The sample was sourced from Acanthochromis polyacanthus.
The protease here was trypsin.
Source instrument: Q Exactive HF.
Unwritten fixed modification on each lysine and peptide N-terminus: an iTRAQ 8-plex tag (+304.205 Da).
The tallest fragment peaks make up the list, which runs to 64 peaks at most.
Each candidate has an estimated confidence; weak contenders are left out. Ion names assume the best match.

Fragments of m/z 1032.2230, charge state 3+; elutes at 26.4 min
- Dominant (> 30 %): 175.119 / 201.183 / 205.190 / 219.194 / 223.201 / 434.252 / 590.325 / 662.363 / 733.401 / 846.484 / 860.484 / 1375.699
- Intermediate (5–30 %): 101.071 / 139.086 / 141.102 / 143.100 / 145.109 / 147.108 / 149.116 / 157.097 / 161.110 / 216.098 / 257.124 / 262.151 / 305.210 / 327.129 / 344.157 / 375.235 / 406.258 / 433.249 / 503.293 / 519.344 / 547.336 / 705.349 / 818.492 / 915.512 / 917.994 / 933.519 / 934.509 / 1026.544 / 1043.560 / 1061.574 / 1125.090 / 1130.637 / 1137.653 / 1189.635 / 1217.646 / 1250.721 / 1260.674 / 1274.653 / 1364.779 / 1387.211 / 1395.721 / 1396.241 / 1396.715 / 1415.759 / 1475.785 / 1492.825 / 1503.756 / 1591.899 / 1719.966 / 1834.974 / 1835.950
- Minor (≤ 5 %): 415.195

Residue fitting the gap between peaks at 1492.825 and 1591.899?
The gap equals 99.074 and corresponds to valine (V), which has a residue mass of 99.068.

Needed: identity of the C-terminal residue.
Arginine, written R.

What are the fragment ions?
175.119 → y1
262.151 → y2
375.235 → y3
503.293 → y4
590.325 → y5
705.349 → y6
1137.653 → y7
1250.721 → y8
1364.779 → y9
1492.825 → y10
1591.899 → y11
1719.966 → y13
860.484 → y13(2+)
1834.974 → y14
917.994 → y14(2+)
1125.090 → y18(2+)
1274.653 → y21(2+)
434.252 → b1
547.336 → b2
662.363 → b3
733.401 → b4
846.484 → b5
933.519 → b6
1061.574 → b7
1189.635 → b8
1260.674 → b9
1375.699 → b10
1503.756 → b12
915.512 → b6-18
1043.560 → b7-18
406.258 → a1
519.344 → a2
818.492 → a5
1026.544 → p-17(3+)
216.098 → SQ internal
257.124 → QQ internal
344.157 → SQQ internal
415.195 → SQQA internal
101.071 → Q immonium
305.210 → cleaved tag

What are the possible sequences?
EIDAISQQAN[+0.9840]GAVQNLKDSQISR (99%)

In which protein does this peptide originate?
Apolipoprotein Eb (A0A3Q1F5C2), residues 41 to 63.

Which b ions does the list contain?
b1, b2, b3, b4, b5, b6, b7, b8, b9, b10 and b12.